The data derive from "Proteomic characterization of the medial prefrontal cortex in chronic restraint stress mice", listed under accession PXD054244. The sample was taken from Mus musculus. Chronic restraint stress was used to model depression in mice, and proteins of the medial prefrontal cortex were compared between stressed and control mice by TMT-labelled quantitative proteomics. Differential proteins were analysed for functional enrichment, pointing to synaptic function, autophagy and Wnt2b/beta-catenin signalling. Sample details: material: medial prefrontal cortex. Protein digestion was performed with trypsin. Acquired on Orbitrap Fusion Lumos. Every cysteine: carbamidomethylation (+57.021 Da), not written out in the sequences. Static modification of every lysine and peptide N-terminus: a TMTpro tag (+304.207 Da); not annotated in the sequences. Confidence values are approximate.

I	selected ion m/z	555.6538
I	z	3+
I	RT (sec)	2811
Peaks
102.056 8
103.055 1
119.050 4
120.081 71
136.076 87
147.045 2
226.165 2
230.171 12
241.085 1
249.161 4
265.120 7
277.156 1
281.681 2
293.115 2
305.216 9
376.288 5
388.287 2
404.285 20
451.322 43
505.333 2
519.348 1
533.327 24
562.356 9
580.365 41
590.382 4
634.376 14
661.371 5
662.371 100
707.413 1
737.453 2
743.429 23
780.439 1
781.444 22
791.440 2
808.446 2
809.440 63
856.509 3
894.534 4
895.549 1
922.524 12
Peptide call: VEEFLYEK (99%)
Modified residues: only the fixed ones; Matched intensity: 93%; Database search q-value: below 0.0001
Ion assignments: 102.056 E immonium | 120.081 F immonium | 136.076 Y immonium | 226.165 y1++ | 249.161 internal-LY-CO | 265.120 internal-YE-CO | 277.156 internal-LY | 281.681 y2-H2O++ | 293.115 internal-YE | 305.216 intact tag | 376.288 a1 | 404.285 b1 | 451.322 y1 | 505.333 a2 | 533.327 b2 | 562.356 y2-H2O | 580.365 y2 | 634.376 a3 | 662.371 b3 | 743.429 y3 | 781.444 a4 | 809.440 b4 | 856.509 y4 | 894.534 a5 | 922.524 b5